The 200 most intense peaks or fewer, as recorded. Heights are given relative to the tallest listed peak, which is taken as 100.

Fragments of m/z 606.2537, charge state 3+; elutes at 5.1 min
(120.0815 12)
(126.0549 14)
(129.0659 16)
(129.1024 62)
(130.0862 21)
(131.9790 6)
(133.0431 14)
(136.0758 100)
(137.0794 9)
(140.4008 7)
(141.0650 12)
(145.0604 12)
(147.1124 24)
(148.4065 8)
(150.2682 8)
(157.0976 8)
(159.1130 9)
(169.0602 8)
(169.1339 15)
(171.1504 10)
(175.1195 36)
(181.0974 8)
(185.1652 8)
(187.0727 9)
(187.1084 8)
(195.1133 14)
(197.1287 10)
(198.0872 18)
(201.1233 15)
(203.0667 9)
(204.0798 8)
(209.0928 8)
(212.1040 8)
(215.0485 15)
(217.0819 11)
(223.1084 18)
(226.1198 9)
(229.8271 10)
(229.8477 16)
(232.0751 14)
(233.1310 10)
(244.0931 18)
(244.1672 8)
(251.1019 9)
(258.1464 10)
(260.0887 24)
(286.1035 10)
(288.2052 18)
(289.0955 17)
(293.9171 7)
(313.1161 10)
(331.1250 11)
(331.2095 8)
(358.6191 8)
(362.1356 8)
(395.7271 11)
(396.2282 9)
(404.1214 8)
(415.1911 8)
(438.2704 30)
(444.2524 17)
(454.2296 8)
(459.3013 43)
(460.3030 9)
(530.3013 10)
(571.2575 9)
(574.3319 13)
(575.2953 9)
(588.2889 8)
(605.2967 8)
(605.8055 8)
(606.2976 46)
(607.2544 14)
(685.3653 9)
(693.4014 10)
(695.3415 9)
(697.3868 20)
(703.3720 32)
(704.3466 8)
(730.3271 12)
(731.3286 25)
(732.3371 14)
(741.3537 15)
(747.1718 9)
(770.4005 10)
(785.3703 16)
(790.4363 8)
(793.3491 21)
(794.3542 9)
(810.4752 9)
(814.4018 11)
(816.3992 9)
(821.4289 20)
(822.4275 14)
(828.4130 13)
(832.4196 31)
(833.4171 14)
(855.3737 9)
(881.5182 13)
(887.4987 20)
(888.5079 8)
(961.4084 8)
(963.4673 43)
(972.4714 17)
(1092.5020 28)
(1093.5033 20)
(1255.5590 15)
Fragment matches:
129.1024 y1-H2O
130.0862 y1-NH3
133.0431 imm C(cam)
136.0758 imm Y
137.0794 imm Y isotope
147.1124 y1
204.0798 a2
232.0751 b2
244.0931 int(GAD)
289.0955 b3
331.1250 int(GADS)
404.1214 int(C(+57.02)GAD)
459.3013 y4
460.3030 y4 isotope
574.3319 y5
685.3653 y6-H2O
703.3720 y6
793.3491 y14(2+)
814.4018 y7-H2O
832.4196 y7
833.4171 y7 isotope
963.4673 y8
1092.5020 y9
1093.5033 y9 isotope
1255.5590 y10
Call: AC(+57.02)GADSYEMEEDGVRK (confident, 99%)
Formula: C72H113N21O30S2; Monoisotopic mass: 1815.7404 Da; Mass error: -0.6 ppm; Share of listed intensity explained: 37%; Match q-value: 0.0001; From protein: Epidermal growth factor receptor (EGFR, P00533); Species: Homo sapiens; Measured neutral mass: 1815.739 Da; Order not shown by the fragments: A1-C2, A4-S6, G13-R15

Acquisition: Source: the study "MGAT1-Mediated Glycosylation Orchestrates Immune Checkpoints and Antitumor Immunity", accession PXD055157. Sampled organism(s): Homo sapiens. Sample details: strain: MDA-MB-468; material: cell lysate; extract: anti-Flag immunopurification, on-bead digest. Enzymatic digestion was performed using trypsin. Spectra were recorded on Q Exactive Plus using HCD fragmentation.